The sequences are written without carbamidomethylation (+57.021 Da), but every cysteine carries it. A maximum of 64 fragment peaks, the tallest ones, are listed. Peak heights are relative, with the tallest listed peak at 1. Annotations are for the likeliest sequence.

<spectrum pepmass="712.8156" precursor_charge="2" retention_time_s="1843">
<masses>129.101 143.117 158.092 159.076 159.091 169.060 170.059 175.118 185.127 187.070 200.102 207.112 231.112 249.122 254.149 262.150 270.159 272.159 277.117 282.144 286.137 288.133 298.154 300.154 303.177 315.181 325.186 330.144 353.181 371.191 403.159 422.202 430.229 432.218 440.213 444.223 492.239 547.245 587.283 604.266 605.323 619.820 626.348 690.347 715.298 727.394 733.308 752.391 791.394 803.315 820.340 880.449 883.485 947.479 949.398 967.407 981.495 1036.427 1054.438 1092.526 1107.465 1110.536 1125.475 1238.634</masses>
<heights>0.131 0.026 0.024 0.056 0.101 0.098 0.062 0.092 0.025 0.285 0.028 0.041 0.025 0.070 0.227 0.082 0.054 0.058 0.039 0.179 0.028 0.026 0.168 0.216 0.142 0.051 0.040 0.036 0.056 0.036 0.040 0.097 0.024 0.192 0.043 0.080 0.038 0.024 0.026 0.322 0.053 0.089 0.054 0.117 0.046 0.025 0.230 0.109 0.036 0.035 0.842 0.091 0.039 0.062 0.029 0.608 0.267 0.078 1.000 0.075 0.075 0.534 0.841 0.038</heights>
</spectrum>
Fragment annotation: 158.092: y1-NH3, 159.076: a2, 169.060: b2-H2O, 175.118: y1, 185.127: int. IA, 187.070: b2, 272.159: a3, 282.144: b3-H2O, 300.154: b3, 303.177: y2, 353.181: b4-H2O, 371.191: b4, 432.218: y3, 440.213: b5-H2O, 547.245: y4, 587.283: b6-H2O, 604.266: y5, 715.298: y6-H2O, 733.308: y6, 803.315: y7-NH3, 820.340: y7, 949.398: y8-H2O, 967.407: y8, 1036.427: y9-H2O, 1054.438: y9, 1107.465: y10-H2O, 1125.475: y10
Ranking:
* EGIASFSEGDEQR 0.99
Modifications: none | Molecular formula: C58H89N17O25 | Precursor error: -3.4 ppm | Explained intensity: 65% | Protein's organism: Flavobacterium johnsoniae
Probable second peptide in the scan: WKETQFLTESR [z=2] - 262.150: y2, 315.181: b2, 444.223: b3, 492.239: y4, 605.323: y5, 752.391: y6, 880.449: y7, 981.495: y8, 1110.536: y9, 1238.634: y10

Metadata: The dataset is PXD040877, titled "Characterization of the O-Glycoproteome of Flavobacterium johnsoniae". The origin of the sample is Flavobacterium johnsoniae UW101. Sample details: strain: UW101; extract: SDS-PAGE gel bands, trypsin digest. Digestion: trypsin. What were the spectra measured on? Orbitrap Fusion Lumos.